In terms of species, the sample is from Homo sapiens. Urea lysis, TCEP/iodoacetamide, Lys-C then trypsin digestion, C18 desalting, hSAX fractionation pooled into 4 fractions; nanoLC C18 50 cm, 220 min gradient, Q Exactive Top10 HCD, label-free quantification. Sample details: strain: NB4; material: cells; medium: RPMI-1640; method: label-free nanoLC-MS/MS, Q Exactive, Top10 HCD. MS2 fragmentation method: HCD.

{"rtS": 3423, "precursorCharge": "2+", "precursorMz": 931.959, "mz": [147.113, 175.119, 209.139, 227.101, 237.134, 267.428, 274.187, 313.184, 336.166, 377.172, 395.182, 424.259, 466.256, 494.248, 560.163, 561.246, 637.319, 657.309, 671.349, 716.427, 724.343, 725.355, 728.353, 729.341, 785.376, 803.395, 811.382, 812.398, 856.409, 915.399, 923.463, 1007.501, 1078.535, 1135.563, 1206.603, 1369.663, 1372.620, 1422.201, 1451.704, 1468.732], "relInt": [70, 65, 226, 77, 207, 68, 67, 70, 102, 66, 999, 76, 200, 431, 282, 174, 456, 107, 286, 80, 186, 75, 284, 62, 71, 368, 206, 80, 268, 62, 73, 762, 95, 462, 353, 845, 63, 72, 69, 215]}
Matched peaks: 147.113 -> y1 | 637.319 -> y5 | 724.343 -> y6 | 811.382 -> y7 | 1007.501 -> y9 | 1078.535 -> y10 | 1135.563 -> y11 | 1206.603 -> y12 | 1369.663 -> y13 | 1468.732 -> y14 | 803.395 -> y15++ | 395.182 -> b3 | 494.248 -> b4 | 657.309 -> b5 | 728.353 -> b6 | 785.376 -> b7 | 856.409 -> b8 | 1451.704 -> y14-NH3 | 377.172 -> b3-H2O | 466.256 -> a4 | 209.139 -> int. HV-CO | 227.101 -> int. PE | 237.134 -> int. HV
Candidates, best first: {"WAHVYAGAPVSSPEYTK": "99%"}
PTMs: none | Monoisotopic mass: 1861.8999 Da | Matched intensity: 80% | From protein: Ubiquitin-conjugating enzyme E2 K (UBE2K, P61086) | Protein positions: 148-164 | Taxon: Homo sapiens | Observed mass: 1861.903 Da